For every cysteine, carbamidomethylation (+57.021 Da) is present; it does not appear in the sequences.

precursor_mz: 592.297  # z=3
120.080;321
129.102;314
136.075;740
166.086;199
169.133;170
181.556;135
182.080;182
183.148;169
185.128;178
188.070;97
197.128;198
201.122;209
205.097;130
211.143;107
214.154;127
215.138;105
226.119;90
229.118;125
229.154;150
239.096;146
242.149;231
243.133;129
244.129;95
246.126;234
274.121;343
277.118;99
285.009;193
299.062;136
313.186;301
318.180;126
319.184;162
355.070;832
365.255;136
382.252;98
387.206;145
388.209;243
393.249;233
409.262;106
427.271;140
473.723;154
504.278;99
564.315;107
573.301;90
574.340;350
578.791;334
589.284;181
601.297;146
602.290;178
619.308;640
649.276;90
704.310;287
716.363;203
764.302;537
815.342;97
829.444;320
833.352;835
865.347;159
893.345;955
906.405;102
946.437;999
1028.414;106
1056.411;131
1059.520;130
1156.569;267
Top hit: KDLFDPIIEDRHGGY, probability 0.99
PTMs: none; Molecular formula: C80H119N21O25; Explained intensity: 45%; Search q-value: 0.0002; Observed mass: 1773.869 Da; Stretches of unproven order: K1-D2, L3-F4, R11-G14
Interpreted peaks: {"120.080": "imm. F", "136.075": "imm. Y", "182.080": "y1", "183.148": "PI-CO internal", "201.122": "DL-CO internal", "211.143": "PI internal", "215.138": "IE-CO internal", "226.119": "b2-H2O", "229.118": "DL internal", "243.133": "IE internal", "244.129": "b2", "473.723": "y8²⁺", "504.278": "b4", "578.791": "y10²⁺", "589.284": "y5", "601.297": "b5-H2O", "619.308": "b5", "704.310": "y6", "716.363": "b6", "815.342": "y7-H2O", "829.444": "b7", "833.352": "y7", "946.437": "y8", "1059.520": "y9", "1156.569": "y10"}

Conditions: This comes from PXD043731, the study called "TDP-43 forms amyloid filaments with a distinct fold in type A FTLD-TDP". Biological source: Homo sapiens. The study determines cryo-EM structures of assembled TDP-43 filaments from prefrontal cortex of individuals with type A FTLD-TDP. Mass spectrometry of the sarkosyl-insoluble, pronase-treated filament fraction was used to identify post-translational modifications of assembled TDP-43. The two runs are STAGE-tip fractions of chymotryptic digests; there is no control group. Cleavage enzyme: chymotrypsin. The spectra come from Orbitrap Eclipse, and fragmentation was by HCD.